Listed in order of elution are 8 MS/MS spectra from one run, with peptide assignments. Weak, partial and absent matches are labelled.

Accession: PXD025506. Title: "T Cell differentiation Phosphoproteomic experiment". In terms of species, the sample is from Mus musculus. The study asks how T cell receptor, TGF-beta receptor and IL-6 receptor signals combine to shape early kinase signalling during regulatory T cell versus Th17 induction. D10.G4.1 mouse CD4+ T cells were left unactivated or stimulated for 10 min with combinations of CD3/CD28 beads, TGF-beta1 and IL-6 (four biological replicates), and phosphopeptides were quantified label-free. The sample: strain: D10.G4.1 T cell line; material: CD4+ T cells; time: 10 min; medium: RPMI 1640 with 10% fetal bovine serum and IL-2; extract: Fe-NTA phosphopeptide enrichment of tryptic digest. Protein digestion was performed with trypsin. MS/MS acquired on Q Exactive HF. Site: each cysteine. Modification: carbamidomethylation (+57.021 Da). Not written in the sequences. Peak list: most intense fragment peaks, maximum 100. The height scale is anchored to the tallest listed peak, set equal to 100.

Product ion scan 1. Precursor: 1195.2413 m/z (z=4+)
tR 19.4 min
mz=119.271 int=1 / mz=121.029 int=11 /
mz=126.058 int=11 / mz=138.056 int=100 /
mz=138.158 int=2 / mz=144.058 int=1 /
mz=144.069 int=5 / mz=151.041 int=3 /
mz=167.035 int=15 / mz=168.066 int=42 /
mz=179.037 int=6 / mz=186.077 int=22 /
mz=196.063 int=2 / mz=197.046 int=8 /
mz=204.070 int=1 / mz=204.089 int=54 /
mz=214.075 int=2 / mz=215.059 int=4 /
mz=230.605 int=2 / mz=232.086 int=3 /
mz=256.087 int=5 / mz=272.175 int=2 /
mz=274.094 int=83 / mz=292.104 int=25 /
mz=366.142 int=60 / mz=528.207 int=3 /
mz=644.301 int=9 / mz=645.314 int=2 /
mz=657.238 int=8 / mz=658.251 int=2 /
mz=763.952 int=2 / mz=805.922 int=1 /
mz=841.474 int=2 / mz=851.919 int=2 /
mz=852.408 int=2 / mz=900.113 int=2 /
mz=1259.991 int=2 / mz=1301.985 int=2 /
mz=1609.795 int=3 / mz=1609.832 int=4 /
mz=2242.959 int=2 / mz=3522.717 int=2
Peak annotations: nothing assigned
Top hit: no confident match

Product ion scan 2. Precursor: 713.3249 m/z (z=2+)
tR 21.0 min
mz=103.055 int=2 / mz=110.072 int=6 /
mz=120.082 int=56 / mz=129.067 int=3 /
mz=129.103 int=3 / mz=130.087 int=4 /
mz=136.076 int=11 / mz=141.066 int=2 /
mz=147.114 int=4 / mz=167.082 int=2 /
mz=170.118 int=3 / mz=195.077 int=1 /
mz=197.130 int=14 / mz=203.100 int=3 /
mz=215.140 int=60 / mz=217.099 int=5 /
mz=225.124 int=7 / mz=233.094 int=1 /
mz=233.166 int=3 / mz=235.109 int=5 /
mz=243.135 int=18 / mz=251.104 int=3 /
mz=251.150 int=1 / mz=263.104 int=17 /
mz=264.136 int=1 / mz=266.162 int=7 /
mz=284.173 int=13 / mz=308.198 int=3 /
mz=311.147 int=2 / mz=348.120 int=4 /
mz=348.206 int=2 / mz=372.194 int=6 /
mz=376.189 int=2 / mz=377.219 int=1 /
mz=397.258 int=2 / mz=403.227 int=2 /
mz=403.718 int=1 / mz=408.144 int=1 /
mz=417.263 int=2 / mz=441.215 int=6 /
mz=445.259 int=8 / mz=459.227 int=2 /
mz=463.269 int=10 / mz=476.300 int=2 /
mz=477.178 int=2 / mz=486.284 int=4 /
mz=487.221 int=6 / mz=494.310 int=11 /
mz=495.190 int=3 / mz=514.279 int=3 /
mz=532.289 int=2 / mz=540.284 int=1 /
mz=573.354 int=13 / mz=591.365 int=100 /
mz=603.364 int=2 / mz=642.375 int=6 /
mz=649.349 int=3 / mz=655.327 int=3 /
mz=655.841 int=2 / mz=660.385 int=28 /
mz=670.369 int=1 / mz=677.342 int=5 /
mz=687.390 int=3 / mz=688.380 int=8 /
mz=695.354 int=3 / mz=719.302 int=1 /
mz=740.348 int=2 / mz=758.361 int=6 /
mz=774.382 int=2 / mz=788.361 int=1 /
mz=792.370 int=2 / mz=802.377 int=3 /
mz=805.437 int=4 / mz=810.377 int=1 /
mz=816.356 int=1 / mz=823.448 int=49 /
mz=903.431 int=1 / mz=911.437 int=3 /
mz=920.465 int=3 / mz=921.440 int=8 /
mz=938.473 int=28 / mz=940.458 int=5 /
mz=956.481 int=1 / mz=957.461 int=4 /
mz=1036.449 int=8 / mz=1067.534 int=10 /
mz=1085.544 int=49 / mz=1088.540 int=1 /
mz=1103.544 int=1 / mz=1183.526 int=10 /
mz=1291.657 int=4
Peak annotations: y1 at 147.11 | y2 at 284.17 | y3 at 397.26 | y4 at 494.31 | y5 at 591.37 | y6 at 758.36 | y8 at 1036.45 | y9 at 1183.53 | b2 at 243.14 | y1-H2O at 129.10 | y1-NH3 at 130.09 | y2-H2O at 266.16 | y4-H2O at 476.30 | y6-H3PO4 at 660.39 | y6-H2O at 740.35 | y7-H3PO4 at 823.45 | y8-H3PO4 at 938.47 | y9-H3PO4 at 1085.54 | b2-H2O at 225.12 | b3-H2O at 372.19 | b4-H2O at 487.22 | a2 at 215.14 | int FD-CO at 235.11 | int LH at 251.15 | int FD at 263.10 | int PPL at 308.20 | int PLH at 348.21 | int LFD at 376.19 | int PPLH at 445.26 | H immonium at 110.07 | F immonium at 120.08 | Y immonium at 136.08
Top hit: ELFDYS(+79.97)PPLHK, 0.90
Chemical formula: C64H93N14O21P
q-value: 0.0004
From protein: Bcl-2-associated transcription factor 1 (Bclaf1, Q8K019)
Order taken from the database: E1-L2, D4-Y5

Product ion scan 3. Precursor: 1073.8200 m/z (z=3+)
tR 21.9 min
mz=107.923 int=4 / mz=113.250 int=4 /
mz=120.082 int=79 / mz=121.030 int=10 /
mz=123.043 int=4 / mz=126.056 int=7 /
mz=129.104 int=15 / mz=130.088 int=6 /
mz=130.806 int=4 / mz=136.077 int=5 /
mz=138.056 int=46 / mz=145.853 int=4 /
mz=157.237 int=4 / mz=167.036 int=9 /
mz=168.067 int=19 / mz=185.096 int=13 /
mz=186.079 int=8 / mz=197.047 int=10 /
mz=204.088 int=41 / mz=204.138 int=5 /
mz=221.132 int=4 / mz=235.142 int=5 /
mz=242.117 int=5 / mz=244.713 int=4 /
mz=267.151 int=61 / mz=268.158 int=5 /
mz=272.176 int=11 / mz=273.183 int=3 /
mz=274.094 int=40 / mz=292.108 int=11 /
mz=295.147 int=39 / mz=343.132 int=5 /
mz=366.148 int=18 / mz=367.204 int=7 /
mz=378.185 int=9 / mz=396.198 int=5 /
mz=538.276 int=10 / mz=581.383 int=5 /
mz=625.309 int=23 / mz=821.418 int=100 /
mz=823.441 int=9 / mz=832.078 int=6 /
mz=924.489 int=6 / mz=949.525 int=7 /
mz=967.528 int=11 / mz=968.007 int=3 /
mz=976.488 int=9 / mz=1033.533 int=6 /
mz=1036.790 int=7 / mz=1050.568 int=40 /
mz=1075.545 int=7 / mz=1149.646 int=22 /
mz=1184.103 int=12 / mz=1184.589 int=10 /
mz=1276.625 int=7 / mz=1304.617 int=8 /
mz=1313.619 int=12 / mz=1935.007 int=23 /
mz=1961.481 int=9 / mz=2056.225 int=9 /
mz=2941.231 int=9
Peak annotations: y2 at 204.14 | y3 at 367.20 | y5 at 538.28 | y6 at 625.31 | y8 at 821.42 | y9 at 949.53 | y10 at 1050.57 | y11 at 1149.65 | b2 at 295.15 | b3 at 396.20 | y1-H2O at 129.10 | y1-NH3 at 130.09 | y10-NH3 at 1033.53 | y21-H3PO4^2 at 1075.55 | b3-H2O at 378.19 | a2 at 267.15 | F immonium at 120.08 | Y immonium at 136.08
Top hit: FFTTGSDSESESSLS(+79.97)GEELVTKPVSGNYGK, 0.50 / FFTTGSDSESESS(+79.97)LSGEELVTKPVSGNYGK, 0.20 / FFTTGSDSESES(+79.97)SLSGEELVTKPVSGNYGK, 0.15 / something unlisted, 0.15
Positional isomers that this scan does not fully resolve.
From protein: Eukaryotic translation initiation factor 3 subunit C (Eif3c, Q8R1B4)

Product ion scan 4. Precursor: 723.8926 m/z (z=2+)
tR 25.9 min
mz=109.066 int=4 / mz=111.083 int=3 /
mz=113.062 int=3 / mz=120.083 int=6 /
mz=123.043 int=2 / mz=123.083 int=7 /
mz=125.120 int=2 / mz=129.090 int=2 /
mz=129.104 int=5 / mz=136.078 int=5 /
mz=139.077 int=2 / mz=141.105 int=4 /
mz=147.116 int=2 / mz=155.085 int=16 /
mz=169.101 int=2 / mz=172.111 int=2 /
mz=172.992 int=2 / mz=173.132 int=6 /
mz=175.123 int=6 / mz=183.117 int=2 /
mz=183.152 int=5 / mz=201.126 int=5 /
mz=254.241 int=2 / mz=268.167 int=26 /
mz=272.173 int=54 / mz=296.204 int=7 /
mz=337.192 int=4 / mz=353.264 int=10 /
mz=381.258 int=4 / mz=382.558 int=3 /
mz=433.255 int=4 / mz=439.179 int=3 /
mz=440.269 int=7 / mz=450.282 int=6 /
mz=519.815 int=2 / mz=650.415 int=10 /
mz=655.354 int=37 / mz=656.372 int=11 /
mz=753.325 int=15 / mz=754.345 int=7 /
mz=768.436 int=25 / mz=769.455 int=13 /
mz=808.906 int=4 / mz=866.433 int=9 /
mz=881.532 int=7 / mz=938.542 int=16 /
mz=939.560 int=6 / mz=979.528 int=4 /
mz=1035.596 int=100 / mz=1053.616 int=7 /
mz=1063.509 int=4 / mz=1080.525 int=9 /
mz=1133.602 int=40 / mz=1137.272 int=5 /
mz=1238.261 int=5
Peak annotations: y2 at 272.17 | y3 at 439.18 | y6 at 753.33 | b2 at 201.13 | y4-H3PO4 at 440.27 | y6-H3PO4 at 655.35 | y7-H3PO4 at 768.44 | y8-H3PO4 at 881.53 | y9-H3PO4 at 938.54 | y10-H3PO4 at 1035.60 | int LPG at 268.17
Top hit: LSLPGLLSQVS(+79.97)PR, 0.98
Chemical formula: C61H108N17O21P
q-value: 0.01
From protein: Alsin (Als2, Q920R0)
Order taken from the database: L1-S2, L3-L7, S8-V10, P12-R13

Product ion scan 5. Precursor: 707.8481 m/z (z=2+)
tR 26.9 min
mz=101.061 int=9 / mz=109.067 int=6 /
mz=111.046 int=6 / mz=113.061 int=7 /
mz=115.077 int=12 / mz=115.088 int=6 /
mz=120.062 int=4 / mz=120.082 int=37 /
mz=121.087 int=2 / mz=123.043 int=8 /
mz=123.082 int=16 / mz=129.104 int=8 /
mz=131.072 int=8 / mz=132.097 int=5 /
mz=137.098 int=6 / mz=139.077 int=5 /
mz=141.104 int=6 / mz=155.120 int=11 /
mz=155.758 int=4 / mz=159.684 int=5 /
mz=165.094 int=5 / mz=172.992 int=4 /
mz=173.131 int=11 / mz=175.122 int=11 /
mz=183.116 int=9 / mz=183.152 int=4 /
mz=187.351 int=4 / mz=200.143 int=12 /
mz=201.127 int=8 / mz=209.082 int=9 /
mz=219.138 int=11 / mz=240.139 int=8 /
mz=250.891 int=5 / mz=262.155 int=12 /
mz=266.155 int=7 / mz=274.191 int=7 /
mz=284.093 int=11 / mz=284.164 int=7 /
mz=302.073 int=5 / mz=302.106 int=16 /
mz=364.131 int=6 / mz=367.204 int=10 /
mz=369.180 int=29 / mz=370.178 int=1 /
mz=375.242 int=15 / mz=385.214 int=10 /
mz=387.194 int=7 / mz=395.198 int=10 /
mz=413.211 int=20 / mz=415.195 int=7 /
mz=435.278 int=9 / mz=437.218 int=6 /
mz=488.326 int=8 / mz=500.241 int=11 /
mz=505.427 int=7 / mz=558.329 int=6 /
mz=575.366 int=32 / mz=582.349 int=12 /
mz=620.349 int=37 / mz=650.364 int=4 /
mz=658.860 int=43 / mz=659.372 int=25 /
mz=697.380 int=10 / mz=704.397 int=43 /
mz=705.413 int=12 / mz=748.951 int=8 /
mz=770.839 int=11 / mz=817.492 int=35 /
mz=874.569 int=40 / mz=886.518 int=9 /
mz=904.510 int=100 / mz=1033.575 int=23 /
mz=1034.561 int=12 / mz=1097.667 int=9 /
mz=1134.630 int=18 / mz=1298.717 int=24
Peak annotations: y1 at 175.12 | y2 at 262.16 | y3 at 375.24 | y4 at 488.33 | y5 at 575.37 | y6 at 704.40 | y7 at 817.49 | y9 at 1033.58 | y10 at 1134.63 | y5-NH3 at 558.33 | y8-H2O at 886.52 | b2-H3PO4 at 183.12 | b3-H3PO4 at 284.16 | b3-H2O at 364.13 | b4-H3PO4 at 413.21 | b5-H3PO4 at 500.24 | p-H3PO4^2 at 658.86
Top hit: S(+79.97)LTESLESILSR, 0.95
Chemical formula: C56H100N15O25P
From protein: TBC1 domain family member 1 (Tbc1d1, Q60949)
Order taken from the database: S1-L2, E4-S5

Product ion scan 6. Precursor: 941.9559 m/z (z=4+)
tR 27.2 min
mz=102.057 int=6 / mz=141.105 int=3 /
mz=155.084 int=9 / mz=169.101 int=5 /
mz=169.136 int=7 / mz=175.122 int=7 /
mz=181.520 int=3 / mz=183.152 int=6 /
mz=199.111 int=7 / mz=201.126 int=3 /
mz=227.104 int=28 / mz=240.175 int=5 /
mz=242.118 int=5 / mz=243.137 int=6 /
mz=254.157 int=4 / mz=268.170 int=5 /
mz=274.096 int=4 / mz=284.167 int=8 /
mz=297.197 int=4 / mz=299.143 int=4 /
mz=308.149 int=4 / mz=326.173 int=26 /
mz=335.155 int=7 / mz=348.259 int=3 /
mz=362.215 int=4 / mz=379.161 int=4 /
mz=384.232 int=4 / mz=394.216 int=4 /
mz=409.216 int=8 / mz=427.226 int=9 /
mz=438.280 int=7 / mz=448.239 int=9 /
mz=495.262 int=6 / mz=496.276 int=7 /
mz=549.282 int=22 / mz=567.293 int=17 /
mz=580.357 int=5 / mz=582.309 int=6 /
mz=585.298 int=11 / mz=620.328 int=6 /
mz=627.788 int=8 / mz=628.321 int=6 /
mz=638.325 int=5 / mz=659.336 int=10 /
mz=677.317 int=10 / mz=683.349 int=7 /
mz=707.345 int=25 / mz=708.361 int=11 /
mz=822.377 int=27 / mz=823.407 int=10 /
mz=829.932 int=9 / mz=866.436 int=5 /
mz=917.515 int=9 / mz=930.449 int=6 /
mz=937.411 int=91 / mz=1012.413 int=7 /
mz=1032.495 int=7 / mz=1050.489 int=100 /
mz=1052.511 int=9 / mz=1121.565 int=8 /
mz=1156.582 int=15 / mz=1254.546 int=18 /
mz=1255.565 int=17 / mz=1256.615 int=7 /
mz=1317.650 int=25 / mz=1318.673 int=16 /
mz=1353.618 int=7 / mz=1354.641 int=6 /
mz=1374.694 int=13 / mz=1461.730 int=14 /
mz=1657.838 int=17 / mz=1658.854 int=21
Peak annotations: y1 at 175.12 | y2 at 335.16 | y3 at 448.24 | y4 at 549.28 | y5 at 620.33 | y6 at 707.35 | y7 at 822.38 | y8 at 937.41 | y9 at 1050.49 | y12 at 1317.65 | y12^2 at 659.34 | y13 at 1374.69 | y14 at 1461.73 | y16 at 1657.84 | y22^2 at 1121.57 | y34^2 at 1658.85 | b11 at 1012.41 | b13 at 1254.55 | b14 at 1353.62 | y9-H2O at 1032.50 | b3-H3PO4 at 254.16 | b6-H3PO4 at 495.26 | b8-H3PO4 at 683.35 | b13-H3PO4 at 1156.58 | int AP-CO at 141.11 | int GP at 155.08 | int AP at 169.10 | int PE-CO at 199.11 | int VT at 201.13 | int PE at 227.10 | int PSG at 242.12 | int LE at 243.14 | int VAP at 268.17 | int PEV at 326.17 | int PEVT at 427.23 | int PEVTSA at 585.30 | E immonium at 102.06
Top hit: LAS(+79.97)PSGSTSSGLEVVAPEVTSAPVSGPGILDDSATICR, 0.55 / LASPS(+79.97)GSTSSGLEVVAPEVTSAPVSGPGILDDSATICR, 0.10 / LASPSGS(+79.97)TSSGLEVVAPEVTSAPVSGPGILDDSATICR, 0.05 / LASPSGSTSS(+79.97)GLEVVAPEVTSAPVSGPGILDDSATICR, 0.05 / something unlisted, 0.25
Positional isomers that this scan does not fully resolve.

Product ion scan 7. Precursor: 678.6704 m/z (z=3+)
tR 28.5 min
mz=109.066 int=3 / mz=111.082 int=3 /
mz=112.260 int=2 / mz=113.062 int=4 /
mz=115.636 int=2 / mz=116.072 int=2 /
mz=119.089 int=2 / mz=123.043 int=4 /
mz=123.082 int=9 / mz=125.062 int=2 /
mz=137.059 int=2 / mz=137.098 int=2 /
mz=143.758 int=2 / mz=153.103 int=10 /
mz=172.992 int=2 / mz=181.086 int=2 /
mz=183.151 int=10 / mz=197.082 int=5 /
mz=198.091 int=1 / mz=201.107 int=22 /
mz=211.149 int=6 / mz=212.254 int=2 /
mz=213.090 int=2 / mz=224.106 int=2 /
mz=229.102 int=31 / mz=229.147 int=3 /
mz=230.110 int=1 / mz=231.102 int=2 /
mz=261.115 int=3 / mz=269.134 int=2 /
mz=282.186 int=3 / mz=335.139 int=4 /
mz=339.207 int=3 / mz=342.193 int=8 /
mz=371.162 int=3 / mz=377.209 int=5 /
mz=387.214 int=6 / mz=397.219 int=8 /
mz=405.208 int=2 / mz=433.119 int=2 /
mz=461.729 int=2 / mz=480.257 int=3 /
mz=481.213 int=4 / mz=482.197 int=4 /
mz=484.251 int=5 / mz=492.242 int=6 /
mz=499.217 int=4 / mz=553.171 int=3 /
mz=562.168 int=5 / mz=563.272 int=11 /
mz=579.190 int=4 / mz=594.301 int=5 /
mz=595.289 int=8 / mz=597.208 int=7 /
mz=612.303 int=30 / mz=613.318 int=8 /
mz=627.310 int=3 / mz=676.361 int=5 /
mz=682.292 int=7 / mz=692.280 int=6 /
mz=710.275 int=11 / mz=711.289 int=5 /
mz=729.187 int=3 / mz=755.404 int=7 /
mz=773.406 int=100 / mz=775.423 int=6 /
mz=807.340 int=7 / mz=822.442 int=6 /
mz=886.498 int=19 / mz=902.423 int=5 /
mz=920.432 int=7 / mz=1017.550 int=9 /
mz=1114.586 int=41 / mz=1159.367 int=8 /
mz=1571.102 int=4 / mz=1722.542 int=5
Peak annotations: y3 at 377.21 | y4 at 492.24 | y5 at 563.27 | y6 at 676.36 | y7 at 773.41 | y7^2 at 387.21 | y8 at 886.50 | y9 at 1017.55 | y10 at 1114.59 | b5 at 597.21 | b6 at 710.28 | b7 at 807.34 | b8 at 920.43 | y7-H2O at 755.40 | y14-NH3^2 at 775.42 | b2-H3PO4 at 198.09 | b5-H3PO4 at 499.22 | b5-H2O at 579.19 | b6-H3PO4 at 612.30 | b6-H2O at 692.28 | b8-H3PO4 at 822.44 | b8-H2O at 902.42 | a6 at 682.29 | int PM-CO at 201.11 | int PM at 229.10 | int PLA at 282.19
Top hit: QS(+79.97)ATEIPLPMLPLADTEK, 0.75 / QSAT(+79.97)EIPLPMLPLADTEK, 0.20
Positional isomers that this scan does not fully resolve.
From protein: Septin-1 (Septin1, P42209)

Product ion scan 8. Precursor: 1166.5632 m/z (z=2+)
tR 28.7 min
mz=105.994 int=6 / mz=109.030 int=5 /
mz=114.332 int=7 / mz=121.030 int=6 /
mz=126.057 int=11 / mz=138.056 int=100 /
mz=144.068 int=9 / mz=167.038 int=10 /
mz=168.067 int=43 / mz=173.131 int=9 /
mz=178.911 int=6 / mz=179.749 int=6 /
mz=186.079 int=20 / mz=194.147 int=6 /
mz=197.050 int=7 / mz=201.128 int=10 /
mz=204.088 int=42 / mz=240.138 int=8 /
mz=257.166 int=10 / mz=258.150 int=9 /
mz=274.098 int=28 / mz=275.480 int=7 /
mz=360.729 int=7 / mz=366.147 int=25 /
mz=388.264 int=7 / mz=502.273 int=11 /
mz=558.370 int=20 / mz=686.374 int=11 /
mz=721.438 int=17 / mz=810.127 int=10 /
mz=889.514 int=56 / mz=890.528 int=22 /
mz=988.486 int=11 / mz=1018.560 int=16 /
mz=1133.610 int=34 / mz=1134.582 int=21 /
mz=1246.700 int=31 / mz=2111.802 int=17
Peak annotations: y5 at 558.37 | y6 at 721.44 | y8 at 889.51 | y9 at 1018.56 | y2-NH3 at 258.15 | b9-H3PO4 at 988.49
Top hit: S(+79.97)LSQSFENLLDEPAYGLIQK, 0.40 / SLSQS(+79.97)FENLLDEPAYGLIQK, 0.30 / SLS(+79.97)QSFENLLDEPAYGLIQK, 0.20
Positional isomers that this scan does not fully resolve.
From protein: TBC1 domain family member 15 (Tbc1d15, Q9CXF4)